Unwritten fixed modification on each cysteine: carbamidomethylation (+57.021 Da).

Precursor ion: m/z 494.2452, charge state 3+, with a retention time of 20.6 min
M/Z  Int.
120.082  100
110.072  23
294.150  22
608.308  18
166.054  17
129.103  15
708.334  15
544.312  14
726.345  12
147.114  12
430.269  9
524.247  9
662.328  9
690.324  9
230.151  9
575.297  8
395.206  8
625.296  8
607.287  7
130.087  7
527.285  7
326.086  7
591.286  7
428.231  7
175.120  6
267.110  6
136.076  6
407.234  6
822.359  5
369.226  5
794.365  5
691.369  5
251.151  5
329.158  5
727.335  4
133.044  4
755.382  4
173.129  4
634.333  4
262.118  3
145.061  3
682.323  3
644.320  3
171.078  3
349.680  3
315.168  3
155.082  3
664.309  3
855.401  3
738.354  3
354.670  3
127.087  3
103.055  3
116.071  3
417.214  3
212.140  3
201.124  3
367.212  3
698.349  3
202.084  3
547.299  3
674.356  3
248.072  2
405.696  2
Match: SGIHETTFNSIM[+15.9949]K (prob. 0.99)
Theoretical neutral mass: 1479.7028 Da; Share of listed intensity explained: 69%; Neutral mass: 1479.714 Da; Residues the ladder does not order: S1-G2, I3-H4, N9-S10
Peak annotations:
  110.07 imm H
  120.08 imm F
  129.10 y1-H2O
  130.09 y1-NH3
  145.06 b2
  147.11 y1
  173.13 SI-CO internal
  201.12 SI internal
  202.08 NS internal
  230.15 a3
  251.15 IH internal
  262.12 FN internal
  267.11 HE internal
  294.15 y2
  315.17 NSI internal
  354.67 b7-H2O++
  367.21 a4
  395.21 b4
  407.23 y3
  430.27 y4-CH4SO
  524.25 b5
  544.31 y5-CH4SO
  591.29 y5-NH3
  607.29 b6-H2O
  608.31 y5
  625.30 b6
  698.35 a7
  708.33 b7-H2O
  726.35 b7
  738.35 y6-NH3
  755.38 y6
  855.40 b8-H2O

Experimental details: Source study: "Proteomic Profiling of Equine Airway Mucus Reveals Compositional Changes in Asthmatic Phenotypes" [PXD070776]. Taxonomy: Equus caballus. Recorded for this sample: material: airway mucus from bronchoalveolar lavage fluid; extract: Alcian Blue precipitated mucus pellet, FASP tryptic digest. Proteolysis was carried out with trypsin. Fragment spectra were generated by HCD and measured on Q Exactive HF.